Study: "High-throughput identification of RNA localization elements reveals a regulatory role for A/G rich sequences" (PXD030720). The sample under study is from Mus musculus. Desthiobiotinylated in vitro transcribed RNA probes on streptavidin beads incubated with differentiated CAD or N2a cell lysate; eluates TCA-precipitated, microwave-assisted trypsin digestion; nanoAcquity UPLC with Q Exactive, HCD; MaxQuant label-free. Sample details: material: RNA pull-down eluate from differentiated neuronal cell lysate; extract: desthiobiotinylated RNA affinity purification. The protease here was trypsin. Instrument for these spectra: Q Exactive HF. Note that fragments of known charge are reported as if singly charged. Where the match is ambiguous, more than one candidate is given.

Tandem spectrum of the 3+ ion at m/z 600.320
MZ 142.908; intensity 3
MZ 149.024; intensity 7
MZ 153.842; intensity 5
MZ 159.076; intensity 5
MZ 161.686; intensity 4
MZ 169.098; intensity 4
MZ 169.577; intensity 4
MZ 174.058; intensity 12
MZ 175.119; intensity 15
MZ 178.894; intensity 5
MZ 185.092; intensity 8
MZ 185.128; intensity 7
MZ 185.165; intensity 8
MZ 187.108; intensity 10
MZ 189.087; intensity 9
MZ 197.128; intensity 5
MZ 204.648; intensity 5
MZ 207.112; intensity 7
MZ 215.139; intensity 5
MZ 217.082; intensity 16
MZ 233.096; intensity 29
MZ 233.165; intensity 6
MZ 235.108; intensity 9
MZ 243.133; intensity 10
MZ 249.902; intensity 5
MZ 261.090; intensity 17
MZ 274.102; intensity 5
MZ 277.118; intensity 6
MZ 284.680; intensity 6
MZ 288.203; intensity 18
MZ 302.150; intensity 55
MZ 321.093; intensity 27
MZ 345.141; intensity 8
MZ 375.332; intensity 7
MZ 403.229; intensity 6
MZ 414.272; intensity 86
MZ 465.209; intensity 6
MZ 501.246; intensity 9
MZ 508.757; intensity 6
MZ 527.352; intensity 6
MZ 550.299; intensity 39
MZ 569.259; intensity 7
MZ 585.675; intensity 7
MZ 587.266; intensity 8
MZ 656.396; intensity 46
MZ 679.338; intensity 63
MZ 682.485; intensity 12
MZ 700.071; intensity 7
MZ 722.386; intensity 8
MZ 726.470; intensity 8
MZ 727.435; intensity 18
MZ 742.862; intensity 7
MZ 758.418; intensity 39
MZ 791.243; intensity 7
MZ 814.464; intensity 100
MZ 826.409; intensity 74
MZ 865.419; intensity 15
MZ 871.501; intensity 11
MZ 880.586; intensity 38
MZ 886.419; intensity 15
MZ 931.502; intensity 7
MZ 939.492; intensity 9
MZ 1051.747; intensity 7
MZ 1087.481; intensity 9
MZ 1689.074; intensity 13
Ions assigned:
- 814.46: y8
- 414.27: y4
- 656.40: y6
- 550.30: y11(2+)
- 727.44: y7
- 217.08: b2
- 886.42: b9
- 189.09: a2
- 345.14: b4
- 587.27: b6
- 569.26: b6-H2O
- 527.35: y5
- 274.10: b3
Best match: SEGALELADVSAELPGLK (99%)
Modified residues: none
Molecular formula: C78H131N19O29
Bonds covered: 11 of 17
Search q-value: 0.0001
Source protein: RNA cytosine C(5)-methyltransferase NSUN2 (Nsun2, Q1HFZ0)
Organism: Mus musculus
Measured neutral mass: 1797.938 Da